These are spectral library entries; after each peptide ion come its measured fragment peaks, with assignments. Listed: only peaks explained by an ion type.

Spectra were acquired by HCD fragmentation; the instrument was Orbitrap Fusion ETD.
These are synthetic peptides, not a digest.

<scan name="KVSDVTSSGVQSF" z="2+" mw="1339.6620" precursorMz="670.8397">
<masses>101.07 120.08 166.09 253.12 285.15 363.17 381.17 422.21 529.30 630.34 661.83 861.43 960.49 1088.56</masses>
<heights>10 14 61 92 12 37 12 17 14 13 21 77 100 60</heights>
<ion>"imm(Q)" "imm(F)" "y1" "y2" "int(GVQ)" "y3-H2O" "y3" "b9-H2O^2" "b5" "b6" "precursor-H2O^2" "b9" "b10" "b11"</ion>
</scan>
How sure: 99%

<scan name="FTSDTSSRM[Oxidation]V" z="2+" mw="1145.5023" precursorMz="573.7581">
<masses>120.08 221.13 231.11 249.12 318.14 595.29 696.33 811.37 834.39 898.40</masses>
<heights>44 85 11 43 10 14 37 25 38 100</heights>
<ion>"imm(F)" "a2" "b2-H2O" "b2" "b3-H2O" "y5" "y6" "y7" "y8-CH4SO" "y8"</ion>
</scan>
How sure: 99%

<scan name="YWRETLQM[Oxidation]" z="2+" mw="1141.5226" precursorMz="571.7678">
<masses>101.07 136.08 159.09 166.05 242.15 276.10 277.08 294.11 322.15 350.15 368.67 407.20 489.24 506.25 539.77 563.25 635.29 708.35 729.39 736.34 793.38 821.43 849.42 949.49 962.44 977.48 979.47</masses>
<heights>9 30 4 93 7 26 49 24 15 6 3 3 7 9 9 7 6 7 7 39 31 37 92 25 6 100 10</heights>
<ion>"imm(Q)" "imm(Y)" "imm(W)" "y1" "int(LQ)" "y2-H2O" "y2-NH3" "y2" "a2" "b2" "b5^2" "y3" "b7^2" "b3" "precursor-CH4SO^2" "precursor-NH3^2" "b4" "a5" "y6-CH4SO" "b5" "y6" "a6" "b6" "a7" "y7-NH3" "b7" "y7"</ion>
</scan>
How sure: 99%